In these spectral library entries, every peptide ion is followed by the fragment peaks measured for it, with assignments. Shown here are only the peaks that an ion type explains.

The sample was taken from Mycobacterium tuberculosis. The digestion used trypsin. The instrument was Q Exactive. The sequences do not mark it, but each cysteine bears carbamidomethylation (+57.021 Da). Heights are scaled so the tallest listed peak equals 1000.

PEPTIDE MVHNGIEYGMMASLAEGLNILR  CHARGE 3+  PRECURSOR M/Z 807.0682
* 173.128,272 = int(SL-CO)
* 175.118,558 = y1
* 201.086,170 = int(AE)
* 201.123,190 = int(SL)
* 288.206,228 = y2
* 515.331,270 = y4
* 685.445,803 = y6
* 781.365,234 = b7
* 814.482,698 = y7
* 885.519,1000 = y8
* 998.596,352 = y9
* 1001.448,398 = b9
* 1085.612,372 = y10
* 1132.507,423 = b10
* 1287.703,209 = y12
Probability correct: 0.99